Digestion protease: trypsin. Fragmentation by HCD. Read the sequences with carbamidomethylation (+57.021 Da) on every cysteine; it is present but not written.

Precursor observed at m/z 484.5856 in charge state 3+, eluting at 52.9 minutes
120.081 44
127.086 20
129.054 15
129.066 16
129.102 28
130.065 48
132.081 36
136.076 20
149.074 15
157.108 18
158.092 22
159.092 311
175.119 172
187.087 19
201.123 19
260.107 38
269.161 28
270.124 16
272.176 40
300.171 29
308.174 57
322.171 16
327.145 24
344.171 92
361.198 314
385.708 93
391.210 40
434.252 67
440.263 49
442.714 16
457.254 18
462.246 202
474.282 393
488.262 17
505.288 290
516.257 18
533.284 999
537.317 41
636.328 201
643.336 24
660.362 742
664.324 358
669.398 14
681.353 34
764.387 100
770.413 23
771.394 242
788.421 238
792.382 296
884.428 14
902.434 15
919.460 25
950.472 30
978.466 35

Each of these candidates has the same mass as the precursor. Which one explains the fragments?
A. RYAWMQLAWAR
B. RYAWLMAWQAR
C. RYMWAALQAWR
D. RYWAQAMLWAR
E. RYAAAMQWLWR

Answer: E

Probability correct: 99%
Ion assignments: 136.076 [Y immonium], 157.108 [y1-H2O], 158.092 [y1-NH3], 159.092 [W immonium], 175.119 [y1], 260.107 [internal-MQ], 272.176 [internal-WL-CO], 300.171 [internal-WL], 322.171 [y4-NH3(2+)], 344.171 [y2-NH3], 361.198 [y2], 391.210 [b3], 434.252 [a4], 457.254 [y3-NH3], 462.246 [b4], 474.282 [y3], 505.288 [a5], 516.257 [b5-NH3], 533.284 [b5], 636.328 [a6], 643.336 [y4-NH3], 660.362 [y4], 664.324 [b6], 764.387 [a7], 771.394 [y5-NH3], 788.421 [y5], 792.382 [b7], 902.434 [y6-NH3], 919.460 [y6], 950.472 [a8], 978.466 [b8]